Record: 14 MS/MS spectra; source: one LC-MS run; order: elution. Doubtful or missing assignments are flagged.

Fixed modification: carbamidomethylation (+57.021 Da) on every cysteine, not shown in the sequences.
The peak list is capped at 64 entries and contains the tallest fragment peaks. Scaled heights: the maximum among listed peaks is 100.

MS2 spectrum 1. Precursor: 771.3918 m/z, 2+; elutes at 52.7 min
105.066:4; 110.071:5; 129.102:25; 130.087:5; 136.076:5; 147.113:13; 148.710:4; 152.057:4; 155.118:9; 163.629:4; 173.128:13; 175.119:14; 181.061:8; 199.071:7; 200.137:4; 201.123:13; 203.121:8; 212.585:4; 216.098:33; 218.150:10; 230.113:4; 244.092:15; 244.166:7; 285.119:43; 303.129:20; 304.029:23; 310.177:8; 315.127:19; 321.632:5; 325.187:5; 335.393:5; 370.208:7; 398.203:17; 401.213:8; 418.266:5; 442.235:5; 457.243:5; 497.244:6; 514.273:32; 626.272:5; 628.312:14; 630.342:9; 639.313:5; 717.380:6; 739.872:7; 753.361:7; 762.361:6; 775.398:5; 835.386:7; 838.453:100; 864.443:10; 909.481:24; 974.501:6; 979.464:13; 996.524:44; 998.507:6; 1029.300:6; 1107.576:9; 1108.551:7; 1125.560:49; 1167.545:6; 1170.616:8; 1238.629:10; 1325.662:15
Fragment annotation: {"838.453": "y7", "1125.560": "y10", "996.524": "y9", "285.119": "b3-H2O", "216.098": "b2", "514.273": "y4", "909.481": "y8", "303.129": "b3", "398.203": "b4-H2O", "1325.662": "y12", "175.119": "y1", "628.312": "y5", "173.128": "int SI-CO", "201.123": "int SI", "1238.629": "y11", "1108.551": "y10-NH3", "199.071": "b2-NH3", "497.244": "y4-NH3", "762.361": "precursor-NH3++", "325.187": "int PIN"}
Potential peptides:
1. SQSIESAPINPQNR via the M+1 peak, probability 99%

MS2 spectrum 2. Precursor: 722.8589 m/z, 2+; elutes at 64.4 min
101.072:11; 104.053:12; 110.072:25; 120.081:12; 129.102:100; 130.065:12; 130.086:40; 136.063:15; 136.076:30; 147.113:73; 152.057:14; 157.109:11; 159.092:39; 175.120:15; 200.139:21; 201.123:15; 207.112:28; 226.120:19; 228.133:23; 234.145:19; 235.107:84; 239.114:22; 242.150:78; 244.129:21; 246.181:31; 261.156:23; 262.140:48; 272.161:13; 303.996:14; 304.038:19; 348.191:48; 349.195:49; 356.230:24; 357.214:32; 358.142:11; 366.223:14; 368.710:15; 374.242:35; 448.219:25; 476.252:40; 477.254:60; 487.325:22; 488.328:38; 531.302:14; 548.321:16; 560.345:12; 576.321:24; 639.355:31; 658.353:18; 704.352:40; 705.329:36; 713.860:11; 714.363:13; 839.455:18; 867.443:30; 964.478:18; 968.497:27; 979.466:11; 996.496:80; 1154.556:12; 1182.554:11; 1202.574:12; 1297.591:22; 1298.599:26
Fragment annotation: {"129.102": "y1-H2O", "996.496": "b10", "147.113": "y1", "262.140": "y2", "130.086": "y1-NH3", "159.092": "imm. W", "639.355": "b7", "867.443": "b9", "968.497": "a10", "1298.599": "b12 M+1", "448.219": "y3", "228.133": "int GGI", "1297.591": "b12", "244.129": "y2-H2O", "226.120": "int PAG", "839.455": "a9", "368.710": "b8++", "104.053": "imm. M", "358.142": "int PME", "979.466": "b10-NH3"}
Potential peptides:
1. RPAGGISPMEWDK via the M+1 peak, probability 99%

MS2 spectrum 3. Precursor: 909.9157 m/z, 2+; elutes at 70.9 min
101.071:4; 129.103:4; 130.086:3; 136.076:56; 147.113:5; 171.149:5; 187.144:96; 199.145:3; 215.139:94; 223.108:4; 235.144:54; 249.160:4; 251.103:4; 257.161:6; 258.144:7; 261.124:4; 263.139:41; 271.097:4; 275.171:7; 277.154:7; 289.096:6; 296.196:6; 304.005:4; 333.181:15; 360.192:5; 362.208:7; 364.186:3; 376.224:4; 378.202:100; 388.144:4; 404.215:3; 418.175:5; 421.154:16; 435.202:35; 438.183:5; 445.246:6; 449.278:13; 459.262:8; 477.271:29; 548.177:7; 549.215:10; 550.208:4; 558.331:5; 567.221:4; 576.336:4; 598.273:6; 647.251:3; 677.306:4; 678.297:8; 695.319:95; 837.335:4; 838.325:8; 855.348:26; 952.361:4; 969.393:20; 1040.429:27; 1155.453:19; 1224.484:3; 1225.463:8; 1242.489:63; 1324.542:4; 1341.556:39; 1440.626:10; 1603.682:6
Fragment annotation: {"378.202": "b3", "187.144": "a2", "695.319": "y5", "215.139": "b2", "1242.489": "y10", "136.076": "imm. Y", "235.144": "int YV-CO", "263.139": "int YV", "1341.556": "y11", "435.202": "y3", "477.271": "b4", "1040.429": "y8", "855.348": "y6", "969.393": "y7", "1155.453": "y9", "421.154": "int CPY", "449.278": "a4", "1440.626": "y12", "549.215": "int PYCQ", "838.325": "y6-NH3", "459.262": "b4-H2O", "1225.463": "y10-NH3", "678.297": "y5-NH3", "258.144": "y2-NH3", "275.171": "y2", "362.208": "int YVV", "277.154": "int IY", "289.096": "int CQ", "1603.682": "y13", "257.161": "y2-H2O", "360.192": "b3-H2O", "558.331": "b5-H2O", "171.149": "int VV-CO", "147.113": "y1", "418.175": "y3-NH3", "952.361": "y7-NH3", "249.160": "int IY-CO", "101.071": "imm. Q", "576.336": "b5", "376.224": "int IYV", "129.103": "y1-H2O", "388.144": "int SDAN", "261.124": "int PY", "1224.484": "y10-H2O", "199.145": "int VV", "130.086": "y1-NH3"}
Potential peptides:
1. TIYVVSDANCPYCQK via the M+1 peak, probability 99%

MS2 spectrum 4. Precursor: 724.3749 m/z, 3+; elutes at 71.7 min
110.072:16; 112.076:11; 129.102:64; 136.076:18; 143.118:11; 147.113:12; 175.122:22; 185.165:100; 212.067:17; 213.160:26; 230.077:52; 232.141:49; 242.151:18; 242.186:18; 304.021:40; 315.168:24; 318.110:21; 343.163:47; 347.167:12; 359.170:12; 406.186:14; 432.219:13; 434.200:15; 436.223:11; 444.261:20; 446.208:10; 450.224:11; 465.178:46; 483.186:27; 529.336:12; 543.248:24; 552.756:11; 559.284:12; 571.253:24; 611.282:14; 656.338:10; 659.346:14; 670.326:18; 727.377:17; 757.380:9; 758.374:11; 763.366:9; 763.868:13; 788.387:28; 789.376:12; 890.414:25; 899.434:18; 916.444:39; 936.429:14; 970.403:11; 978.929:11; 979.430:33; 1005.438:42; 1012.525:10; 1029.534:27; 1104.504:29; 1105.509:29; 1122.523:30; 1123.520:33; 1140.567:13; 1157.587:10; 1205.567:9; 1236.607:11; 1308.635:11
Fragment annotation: {"916.444": "y7", "788.387": "y6", "1029.534": "y8", "175.122": "y1", "899.434": "b7", "136.076": "imm. Y", "110.072": "imm. H", "659.346": "y5", "432.219": "y3", "1140.567": "b9", "450.224": "b7++", "1157.587": "y9", "1012.525": "b8"}
Potential peptides:
1. HKNYNEILQIQEQVQER via the M+2 peak, probability 98%

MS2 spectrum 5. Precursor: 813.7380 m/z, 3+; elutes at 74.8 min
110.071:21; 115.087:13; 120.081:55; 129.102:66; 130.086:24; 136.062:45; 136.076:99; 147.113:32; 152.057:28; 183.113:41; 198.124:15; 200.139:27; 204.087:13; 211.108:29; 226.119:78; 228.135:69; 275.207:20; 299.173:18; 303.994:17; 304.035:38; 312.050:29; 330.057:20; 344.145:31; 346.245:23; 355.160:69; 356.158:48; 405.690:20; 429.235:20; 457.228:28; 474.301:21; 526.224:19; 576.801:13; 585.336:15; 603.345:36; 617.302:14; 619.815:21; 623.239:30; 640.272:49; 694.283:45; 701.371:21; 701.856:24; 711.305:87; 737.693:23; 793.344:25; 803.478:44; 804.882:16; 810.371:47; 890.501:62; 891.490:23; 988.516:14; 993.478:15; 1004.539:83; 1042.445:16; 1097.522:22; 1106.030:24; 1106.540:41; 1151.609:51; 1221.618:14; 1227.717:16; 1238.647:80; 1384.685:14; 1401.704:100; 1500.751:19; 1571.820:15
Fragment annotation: {"1401.704": "y12", "136.076": "imm. Y", "1004.539": "y9", "1238.647": "y11", "226.119": "int PQ", "355.160": "int PQE", "228.135": "b2", "129.102": "y1-H2O", "890.501": "y8", "120.081": "imm. F", "1151.609": "y10", "640.272": "int PQEGNN", "803.478": "y7", "1106.540": "y20++ M+1", "603.345": "y5", "147.113": "y1", "211.108": "b2-NH3", "200.139": "a2", "130.086": "y1-NH3", "1106.030": "y20++", "346.245": "y3", "737.693": "y20+++", "1097.522": "y20-NH3++", "474.301": "y4", "619.815": "y11++", "275.207": "y2", "1500.751": "y13", "526.224": "int PQEGN", "585.336": "y5-H2O", "993.478": "y18++", "198.124": "int PQ-CO", "1571.820": "y14", "1221.618": "y11-NH3", "1384.685": "y12-NH3"}
Potential peptides:
1. INPQEGNNAVYSFNSSIEQAKK via the M+1 peak, probability 99%

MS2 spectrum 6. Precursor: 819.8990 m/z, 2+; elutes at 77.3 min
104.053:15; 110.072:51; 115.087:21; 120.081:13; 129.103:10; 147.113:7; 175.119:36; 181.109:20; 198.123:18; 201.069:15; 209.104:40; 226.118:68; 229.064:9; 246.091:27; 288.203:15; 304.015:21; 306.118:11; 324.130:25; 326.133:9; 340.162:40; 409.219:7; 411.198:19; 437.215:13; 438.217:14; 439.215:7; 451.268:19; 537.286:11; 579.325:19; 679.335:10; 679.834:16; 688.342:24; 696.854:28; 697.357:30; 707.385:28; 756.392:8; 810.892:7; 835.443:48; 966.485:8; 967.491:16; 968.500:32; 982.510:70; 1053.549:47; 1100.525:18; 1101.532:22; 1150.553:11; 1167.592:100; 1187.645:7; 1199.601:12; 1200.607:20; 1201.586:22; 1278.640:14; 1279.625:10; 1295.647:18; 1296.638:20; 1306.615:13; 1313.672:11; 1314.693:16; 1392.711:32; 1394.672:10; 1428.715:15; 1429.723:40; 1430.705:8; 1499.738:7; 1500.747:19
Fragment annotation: {"1167.592": "y9", "982.510": "y7", "226.118": "int PQ", "835.443": "y6", "1053.549": "y8", "340.162": "int NPQ", "175.119": "y1", "1392.711": "y11", "697.357": "y11++ M+1", "696.854": "y11++", "707.385": "y5", "246.091": "b2", "688.342": "y11-NH3++", "579.325": "y4", "451.268": "y3", "411.198": "int PQNA", "1295.647": "y10", "198.123": "int PQ-CO", "104.053": "imm. M", "288.203": "y2", "120.081": "imm. F", "229.064": "b2-NH3", "810.892": "precursor-NH3++"}
Potential peptides:
1. MNPQNAFQQQYIR via the M+1 peak, probability 99%

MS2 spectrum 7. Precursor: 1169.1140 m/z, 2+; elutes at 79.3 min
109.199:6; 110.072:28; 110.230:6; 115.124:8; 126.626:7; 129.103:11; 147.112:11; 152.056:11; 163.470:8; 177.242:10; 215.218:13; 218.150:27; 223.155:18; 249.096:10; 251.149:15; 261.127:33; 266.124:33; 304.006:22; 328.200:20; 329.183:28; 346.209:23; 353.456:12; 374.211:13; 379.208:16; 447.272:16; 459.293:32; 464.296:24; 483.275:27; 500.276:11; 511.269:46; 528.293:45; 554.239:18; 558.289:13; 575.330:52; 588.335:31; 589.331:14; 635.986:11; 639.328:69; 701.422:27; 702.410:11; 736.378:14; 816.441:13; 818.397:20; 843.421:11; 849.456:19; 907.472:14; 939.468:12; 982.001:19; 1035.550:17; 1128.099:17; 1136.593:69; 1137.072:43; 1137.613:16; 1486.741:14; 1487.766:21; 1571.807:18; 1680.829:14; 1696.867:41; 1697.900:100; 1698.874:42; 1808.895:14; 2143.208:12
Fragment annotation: {"639.328": "b5", "575.330": "b5-CH4SO", "511.269": "b4", "1696.867": "y17", "261.127": "b2", "459.293": "y4", "588.335": "y5", "329.183": "y3-NH3", "110.072": "imm. H", "218.150": "y2", "701.422": "y6", "483.275": "a4", "346.209": "y3", "328.200": "y3-H2O", "849.456": "b7", "379.208": "int IHQ", "447.272": "b4-CH4SO", "1486.741": "y15", "736.378": "b6", "816.441": "y7", "374.211": "b3", "129.103": "y1-H2O", "147.112": "y1"}
Potential peptides:
1. IM[+15.9949]IHQPLGGAQGQATDIEIQAK via the M+2 peak, probability 99%

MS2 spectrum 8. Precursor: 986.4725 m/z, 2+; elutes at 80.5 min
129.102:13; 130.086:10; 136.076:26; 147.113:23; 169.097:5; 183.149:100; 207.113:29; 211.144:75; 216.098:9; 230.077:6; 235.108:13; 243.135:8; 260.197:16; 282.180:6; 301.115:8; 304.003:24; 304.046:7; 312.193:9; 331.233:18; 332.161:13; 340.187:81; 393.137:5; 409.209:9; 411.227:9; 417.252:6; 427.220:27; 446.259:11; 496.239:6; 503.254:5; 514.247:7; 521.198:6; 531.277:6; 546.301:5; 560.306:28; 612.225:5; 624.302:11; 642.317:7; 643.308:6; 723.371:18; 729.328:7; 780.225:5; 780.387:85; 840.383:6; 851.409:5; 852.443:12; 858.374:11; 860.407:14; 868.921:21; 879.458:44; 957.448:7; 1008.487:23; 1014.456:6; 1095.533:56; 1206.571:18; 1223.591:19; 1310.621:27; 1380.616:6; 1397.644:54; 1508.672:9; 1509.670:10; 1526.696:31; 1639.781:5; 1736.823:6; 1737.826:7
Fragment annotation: {"183.149": "int PL-CO", "780.387": "y7", "340.187": "int PLE", "211.144": "int PL", "1095.533": "y10", "1397.644": "y13", "879.458": "y8", "1526.696": "y14", "207.113": "a2", "560.306": "y5", "427.220": "int PLES", "1310.621": "y12", "136.076": "imm. Y", "147.113": "y1", "868.921": "y16++", "1223.591": "y11", "1206.571": "y11-NH3", "331.233": "y3", "723.371": "y6", "260.197": "y2", "860.407": "y16-NH3++", "235.108": "b2", "332.161": "b3", "129.102": "y1-H2O", "446.259": "y4", "130.086": "y1-NH3", "1509.670": "y14-NH3", "411.227": "int APLE", "216.098": "int SQ", "243.135": "int LE", "301.115": "int NDA", "1737.826": "y16 M+1", "643.308": "b6-H2O", "282.180": "int APL", "1380.616": "y13-NH3", "496.239": "y9-NH3++", "230.077": "int ND", "1736.823": "y16", "1639.781": "y15", "169.097": "int AP"}
Potential peptides:
1. YAPLESSQSEVGYNDALK via the M+1 peak, probability 99%

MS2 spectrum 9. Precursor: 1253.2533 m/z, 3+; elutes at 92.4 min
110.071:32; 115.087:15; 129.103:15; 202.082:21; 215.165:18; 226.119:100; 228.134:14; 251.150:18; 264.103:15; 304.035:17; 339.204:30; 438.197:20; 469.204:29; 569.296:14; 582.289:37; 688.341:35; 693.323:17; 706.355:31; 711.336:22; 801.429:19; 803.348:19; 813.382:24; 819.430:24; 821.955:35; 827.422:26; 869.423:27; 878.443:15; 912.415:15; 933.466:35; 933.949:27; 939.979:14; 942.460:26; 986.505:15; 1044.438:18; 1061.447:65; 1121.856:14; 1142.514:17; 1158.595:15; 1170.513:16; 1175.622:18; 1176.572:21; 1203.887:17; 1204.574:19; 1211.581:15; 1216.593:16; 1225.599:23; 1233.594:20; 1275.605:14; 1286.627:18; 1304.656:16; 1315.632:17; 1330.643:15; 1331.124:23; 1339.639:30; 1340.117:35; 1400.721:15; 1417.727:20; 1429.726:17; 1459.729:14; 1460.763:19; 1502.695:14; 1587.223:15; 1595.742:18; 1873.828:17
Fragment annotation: {"226.119": "int PQ", "1061.447": "y9", "582.289": "int PQENI", "688.341": "b6-H2O", "1340.117": "b23-NH3++", "933.466": "b16-H2O++", "110.071": "imm. H", "706.355": "b6", "1339.639": "b23-H2O++", "339.204": "int PQL", "469.204": "int QPQD", "933.949": "b16-NH3++", "869.423": "b15-H2O++", "942.460": "b16++", "819.430": "b7", "711.336": "int PQENIE", "202.082": "int SN", "1417.727": "b12", "438.197": "b4-H2O", "801.429": "b7-H2O", "1175.622": "b10", "251.150": "int LH", "1286.627": "b11-H2O", "1044.438": "y9-NH3", "1873.828": "y16", "1170.513": "y20++", "1304.656": "b11", "1400.721": "b12-NH3", "264.103": "y2", "1158.595": "b10-NH3", "1211.581": "b21-NH3++", "878.443": "b15++", "569.296": "b5", "228.134": "int NI", "1275.605": "b22-NH3++"}
Potential peptides:
1. ETPQLHLLQDEIHSNQPQDSQKEPQENIESNM via the M+1 peak, probability 90%

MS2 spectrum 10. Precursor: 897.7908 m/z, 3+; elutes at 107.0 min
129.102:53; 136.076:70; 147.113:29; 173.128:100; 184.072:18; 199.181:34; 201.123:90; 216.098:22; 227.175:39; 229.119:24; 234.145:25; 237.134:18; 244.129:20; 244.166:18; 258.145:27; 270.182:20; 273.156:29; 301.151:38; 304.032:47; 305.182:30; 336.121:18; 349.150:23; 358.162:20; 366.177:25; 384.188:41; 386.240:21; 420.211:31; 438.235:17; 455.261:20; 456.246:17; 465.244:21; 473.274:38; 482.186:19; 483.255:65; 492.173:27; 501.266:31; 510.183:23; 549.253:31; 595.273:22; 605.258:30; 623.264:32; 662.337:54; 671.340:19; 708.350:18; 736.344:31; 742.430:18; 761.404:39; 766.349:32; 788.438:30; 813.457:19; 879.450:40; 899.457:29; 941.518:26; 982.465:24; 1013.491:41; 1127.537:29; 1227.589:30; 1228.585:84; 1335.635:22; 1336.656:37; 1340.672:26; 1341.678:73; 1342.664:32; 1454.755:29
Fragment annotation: {"173.128": "a2", "201.123": "b2", "1228.585": "y11", "1341.678": "y12", "136.076": "imm. Y", "483.255": "b6-H2O", "662.337": "y6", "129.102": "y1-H2O", "384.188": "b5-H2O", "1013.491": "y9", "227.175": "int II", "761.404": "y7", "473.274": "a6", "301.151": "int GSGV", "199.181": "int II-CO", "501.266": "b6", "549.253": "y5", "420.211": "y4", "305.182": "y3", "1454.755": "y13", "1127.537": "y10", "147.113": "y1", "258.145": "b3", "234.145": "y2", "982.465": "y18++", "216.098": "int TN", "465.244": "int N[+0.9840]HVI", "358.162": "int IED", "244.129": "int SGV", "270.182": "int GVI", "671.340": "y12++", "237.134": "int HV", "336.121": "int DGY"}
Potential peptides:
1. SLGSGVIISSDGYIITNN[+0.9840]HVIEDASK via the M+1 peak, probability 75%
2. SLGSGVIISSDGYIITN[+0.9840]NHVIEDASK via the M+1 peak, probability 10%

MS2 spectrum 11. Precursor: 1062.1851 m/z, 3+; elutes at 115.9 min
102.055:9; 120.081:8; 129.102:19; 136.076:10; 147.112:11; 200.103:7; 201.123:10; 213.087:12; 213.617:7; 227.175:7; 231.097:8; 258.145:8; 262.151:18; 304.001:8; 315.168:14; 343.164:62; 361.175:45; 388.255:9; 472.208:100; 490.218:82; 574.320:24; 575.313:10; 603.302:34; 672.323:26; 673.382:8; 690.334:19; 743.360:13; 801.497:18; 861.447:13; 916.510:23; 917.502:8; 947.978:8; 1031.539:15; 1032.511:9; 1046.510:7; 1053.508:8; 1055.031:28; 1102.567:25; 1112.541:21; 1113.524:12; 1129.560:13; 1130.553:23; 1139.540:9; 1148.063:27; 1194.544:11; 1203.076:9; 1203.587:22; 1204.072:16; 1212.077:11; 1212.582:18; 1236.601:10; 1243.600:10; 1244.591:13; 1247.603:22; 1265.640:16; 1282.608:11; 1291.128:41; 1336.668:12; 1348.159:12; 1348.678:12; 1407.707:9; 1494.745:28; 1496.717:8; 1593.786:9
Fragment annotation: {"1291.128": "y25++", "1494.745": "y14", "1055.031": "y20++", "1148.063": "y22++", "1102.567": "y10", "574.320": "y5", "916.510": "y8", "1247.603": "y24++", "1203.587": "y23-NH3++", "1112.541": "y21++", "129.102": "y1-H2O", "801.497": "y7", "1212.582": "y23++ M+1", "1265.640": "y11", "1031.539": "y9", "861.447": "y16++", "1336.668": "y12", "1282.608": "y25-NH3++", "1212.077": "y23++", "147.112": "y1", "136.076": "imm. Y", "102.055": "imm. E", "388.255": "y3", "1139.540": "y22-NH3++", "1593.786": "y15", "1203.076": "y23-H2O++", "1407.707": "y13", "673.382": "y6", "258.145": "y2-NH3", "120.081": "imm. F", "1046.510": "y20-NH3++"}
Potential peptides:
1. LFTELSAQADSQGDKVSAAYADDKVGELQK, probability 90%

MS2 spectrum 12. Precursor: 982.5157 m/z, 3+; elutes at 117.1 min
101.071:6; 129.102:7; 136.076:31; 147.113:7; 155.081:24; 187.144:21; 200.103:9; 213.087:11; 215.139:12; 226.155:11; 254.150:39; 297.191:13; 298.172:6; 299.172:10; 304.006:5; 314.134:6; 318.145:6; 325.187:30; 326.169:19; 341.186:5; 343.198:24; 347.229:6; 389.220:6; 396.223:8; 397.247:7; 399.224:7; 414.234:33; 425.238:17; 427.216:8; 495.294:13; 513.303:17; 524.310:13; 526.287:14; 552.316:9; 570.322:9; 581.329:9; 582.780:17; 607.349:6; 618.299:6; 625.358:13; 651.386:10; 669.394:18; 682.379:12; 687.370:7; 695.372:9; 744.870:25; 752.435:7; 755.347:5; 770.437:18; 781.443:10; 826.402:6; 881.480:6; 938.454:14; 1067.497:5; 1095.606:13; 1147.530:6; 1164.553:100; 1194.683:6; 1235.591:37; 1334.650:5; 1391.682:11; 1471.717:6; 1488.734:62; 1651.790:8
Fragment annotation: {"1164.553": "y10", "1488.734": "y14", "254.150": "int PGV", "1235.591": "y11", "414.234": "b4", "136.076": "imm. Y", "325.187": "b3-H2O", "744.870": "y14++", "155.081": "int PG", "343.198": "b3", "187.144": "a2", "326.169": "b3-NH3", "770.437": "b8", "669.394": "b7", "582.780": "y10++", "513.303": "b5", "425.238": "int PDIV", "938.454": "y8", "524.310": "int PDIVV", "1095.606": "b11", "495.294": "b5-H2O", "215.139": "b2", "213.087": "int PD", "1391.682": "y13", "651.386": "b7-H2O", "299.172": "int QAV", "200.103": "int QA", "695.372": "y6", "581.329": "y5", "570.322": "b6", "552.316": "b6-H2O", "1651.790": "y15", "427.216": "int TPDI", "396.223": "b4-H2O", "687.370": "int PDIVVY", "129.102": "y1-H2O", "752.435": "b8-H2O", "147.113": "y1", "826.402": "y15++", "314.134": "int TPD", "101.071": "imm. Q", "318.145": "int YPG", "1471.717": "y14-NH3", "1147.530": "y10-NH3", "347.229": "y3", "1194.683": "b12", "618.299": "y11++", "1067.497": "y9", "1334.650": "y12"}
Potential peptides:
1. TIQAVGVTPDIVVYPGVAPENENSFSIK via the M+1 peak, probability 99%

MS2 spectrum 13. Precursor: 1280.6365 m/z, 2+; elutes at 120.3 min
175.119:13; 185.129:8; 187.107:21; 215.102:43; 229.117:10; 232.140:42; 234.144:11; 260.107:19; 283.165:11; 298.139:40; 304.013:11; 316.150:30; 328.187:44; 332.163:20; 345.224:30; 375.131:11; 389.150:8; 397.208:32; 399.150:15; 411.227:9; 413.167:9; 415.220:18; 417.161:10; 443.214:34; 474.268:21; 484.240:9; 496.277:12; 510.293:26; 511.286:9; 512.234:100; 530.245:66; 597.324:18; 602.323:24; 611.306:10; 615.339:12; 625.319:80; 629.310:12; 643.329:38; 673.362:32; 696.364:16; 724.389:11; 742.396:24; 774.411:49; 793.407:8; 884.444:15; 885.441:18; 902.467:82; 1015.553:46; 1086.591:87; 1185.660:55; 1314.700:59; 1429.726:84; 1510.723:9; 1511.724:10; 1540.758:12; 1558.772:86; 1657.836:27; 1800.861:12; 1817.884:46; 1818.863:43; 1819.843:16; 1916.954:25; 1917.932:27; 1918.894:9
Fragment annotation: {"512.234": "b5-H2O", "1086.591": "y10", "1558.772": "y14", "1429.726": "y13", "902.467": "y8", "625.319": "b6-H2O", "530.245": "b5", "1314.700": "y12", "1185.660": "y11", "774.411": "y7", "1817.884": "y16", "1015.553": "y9", "328.187": "b3", "215.102": "b2", "232.140": "y2", "298.139": "int IDS-H2O", "643.329": "b6", "443.214": "b4", "673.362": "y6", "345.224": "y3", "316.150": "int IDS", "1657.836": "y15", "1916.954": "y17", "602.323": "y5", "742.396": "b7", "187.107": "a2", "474.268": "y4", "260.107": "int VC", "415.220": "a4", "885.441": "y8-NH3", "175.119": "y1", "1540.758": "y14-H2O", "615.339": "a6", "724.389": "b7-H2O", "229.117": "int ID", "389.150": "int CVE", "185.129": "int AI"}
Potential peptides:
1. DVIDSIVCVEN[+0.9840]EVAIQTAQELGR via the M+1 peak, probability 90%

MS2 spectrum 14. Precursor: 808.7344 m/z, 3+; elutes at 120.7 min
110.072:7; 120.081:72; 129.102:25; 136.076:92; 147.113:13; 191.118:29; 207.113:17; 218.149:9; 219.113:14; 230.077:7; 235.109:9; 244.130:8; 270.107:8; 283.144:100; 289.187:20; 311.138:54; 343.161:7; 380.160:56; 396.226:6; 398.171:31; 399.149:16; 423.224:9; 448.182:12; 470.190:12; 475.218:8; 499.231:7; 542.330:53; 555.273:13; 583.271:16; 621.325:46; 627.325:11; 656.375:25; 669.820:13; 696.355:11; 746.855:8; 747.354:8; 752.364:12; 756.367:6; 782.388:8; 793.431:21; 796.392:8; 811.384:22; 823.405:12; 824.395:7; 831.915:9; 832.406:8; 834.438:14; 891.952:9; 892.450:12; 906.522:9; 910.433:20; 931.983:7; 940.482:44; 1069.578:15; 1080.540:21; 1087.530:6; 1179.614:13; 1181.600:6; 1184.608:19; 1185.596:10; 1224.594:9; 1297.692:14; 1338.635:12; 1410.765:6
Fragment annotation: {"283.144": "a2", "136.076": "imm. Y", "120.081": "imm. F", "380.160": "b3-H2O", "311.138": "b2", "542.330": "y6", "940.482": "y18++", "398.171": "b3", "129.102": "y1-H2O", "656.375": "y7", "793.431": "y8", "289.187": "y3", "1184.608": "y11", "207.113": "int FS-CO", "399.149": "int PN[+0.9840]GE", "583.271": "int PN[+0.9840]GEAL", "1069.578": "y10", "834.438": "y16++", "1297.692": "y12", "147.113": "y1", "892.450": "y17++ M+1", "470.190": "int PN[+0.9840]GEA", "218.149": "y2", "906.522": "y9", "235.109": "int FS", "891.952": "y17++", "270.107": "int PN[+0.9840]G", "110.072": "imm. H", "396.226": "int PGVAA", "1410.765": "y13"}
Potential peptides:
1. YFSFPN[+0.9840]GEALLDYLHNPGVAAK, probability 90%

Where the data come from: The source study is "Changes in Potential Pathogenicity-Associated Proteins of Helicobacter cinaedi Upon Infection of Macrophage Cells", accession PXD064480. The sample material stems from Helicobacter cinaedi CCUG 18818 = ATCC BAA-847. Sample details: strain: ATCC BAA-847. The proteins were cleaved with trypsin. The data come from Q Exactive HF.